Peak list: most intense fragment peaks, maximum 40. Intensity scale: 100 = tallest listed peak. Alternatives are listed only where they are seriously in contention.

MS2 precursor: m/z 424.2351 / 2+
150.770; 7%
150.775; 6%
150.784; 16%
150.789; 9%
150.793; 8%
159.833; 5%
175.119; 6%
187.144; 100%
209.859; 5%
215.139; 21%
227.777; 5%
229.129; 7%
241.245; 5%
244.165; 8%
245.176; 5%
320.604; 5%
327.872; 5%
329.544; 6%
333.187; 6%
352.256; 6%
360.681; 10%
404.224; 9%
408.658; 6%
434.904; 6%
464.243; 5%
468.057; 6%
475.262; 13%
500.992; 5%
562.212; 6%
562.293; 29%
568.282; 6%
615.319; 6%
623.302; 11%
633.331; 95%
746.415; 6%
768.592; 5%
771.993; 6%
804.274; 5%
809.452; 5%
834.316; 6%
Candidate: TLASAASAR
Reliability: secure
Also possible: none
Modified residues: none
Chemical formula: C34H62N12O13
Calculated monoisotopic mass: 846.4559 Da
Precursor error: -0.3 ppm
Intensity explained: 61%
Backbone bonds with an ion: 7 of 8
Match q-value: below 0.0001
Organism: Chlamydomonas reinhardtii
Neutral mass: 846.456 Da
Order not fixed by the main ion series: S7-A8
Ions assigned: 187.144 = a2 | 633.331 = y7 | 562.293 = y6 | 215.139 = b2 | 475.262 = y5 | 404.224 = y4 | 229.129 = y2-NH3 | 175.119 = y1 | 333.187 = y3 | 615.319 = y7-H2O | 746.415 = y8

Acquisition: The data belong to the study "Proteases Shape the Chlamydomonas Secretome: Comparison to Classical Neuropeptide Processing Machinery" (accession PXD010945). The sample was obtained from Chlamydomonas reinhardtii. Sample conditions: material: soluble secretome of mating gametes; extract: SDS-PAGE gel slice, tryptic digest. Digestion of the proteins employed trypsin. Mass spectrometer used: Orbitrap Fusion.